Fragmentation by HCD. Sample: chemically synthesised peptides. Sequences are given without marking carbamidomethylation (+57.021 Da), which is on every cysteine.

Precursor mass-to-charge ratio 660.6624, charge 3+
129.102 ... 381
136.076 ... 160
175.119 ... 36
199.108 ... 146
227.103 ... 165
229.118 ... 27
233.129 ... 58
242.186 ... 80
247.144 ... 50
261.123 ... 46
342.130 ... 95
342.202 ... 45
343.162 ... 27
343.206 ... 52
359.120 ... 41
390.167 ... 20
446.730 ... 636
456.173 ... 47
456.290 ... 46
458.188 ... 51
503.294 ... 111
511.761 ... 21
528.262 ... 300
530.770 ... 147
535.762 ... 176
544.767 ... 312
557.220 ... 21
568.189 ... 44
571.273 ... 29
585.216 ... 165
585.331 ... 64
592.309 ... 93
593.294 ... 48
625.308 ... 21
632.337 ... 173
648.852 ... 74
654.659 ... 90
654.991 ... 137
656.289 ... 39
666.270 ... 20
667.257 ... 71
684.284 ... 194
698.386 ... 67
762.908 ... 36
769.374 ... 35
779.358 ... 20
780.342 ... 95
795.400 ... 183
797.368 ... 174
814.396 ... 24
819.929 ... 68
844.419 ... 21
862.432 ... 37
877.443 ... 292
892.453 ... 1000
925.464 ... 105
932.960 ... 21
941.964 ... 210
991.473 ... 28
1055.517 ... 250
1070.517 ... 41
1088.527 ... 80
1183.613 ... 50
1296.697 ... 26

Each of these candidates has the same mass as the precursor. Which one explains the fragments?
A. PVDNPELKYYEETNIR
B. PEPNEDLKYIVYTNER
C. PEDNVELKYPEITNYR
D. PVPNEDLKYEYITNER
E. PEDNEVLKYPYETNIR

Select E (PEDNEVLKYPYETNIR). Matches (b and y ions) = 4 for A, 4 for B, 23 for C, 5 for D and 27 for E.

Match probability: 99%
Peak assignments: 136.076 -> Y immonium; 175.119 -> y1+; 199.108 -> a2+; 227.103 -> b2+; 229.118 -> internal EV; 233.129 -> internal YP-CO; 242.186 -> internal LK; 261.123 -> internal YP; 342.130 -> b3+; 342.202 -> internal EVL; 343.162 -> internal NEV; 359.120 -> internal EDN; 390.167 -> internal PYE; 446.730 -> y7++; 456.173 -> b4+; 458.188 -> internal DNEV; 503.294 -> y4+; 528.262 -> y8++; 535.762 -> b9-H2O++; 544.767 -> b9++; 557.220 -> a5+; 568.189 -> b5-NH3+; 585.216 -> b5+; 592.309 -> y9++; 593.294 -> b10++; 632.337 -> y5+; 648.852 -> y10++; 654.659 -> parent-H2O+++; 654.991 -> parent-NH3+++; 656.289 -> a6+; 666.270 -> b6-H2O+; 667.257 -> b6-NH3+; 684.284 -> b6+; 698.386 -> y11++; 762.908 -> y12++; 769.374 -> a7+; 779.358 -> b7-H2O+; 780.342 -> b7-NH3+; 795.400 -> y6+; 797.368 -> b7+; 819.929 -> y13++; 877.443 -> y14++; 892.453 -> y7+; 925.464 -> b8+; 932.960 -> y15-H2O++; 941.964 -> y15++; 1055.517 -> y8+; 1070.517 -> b9-H2O+; 1088.527 -> b9+; 1183.613 -> y9+; 1296.697 -> y10+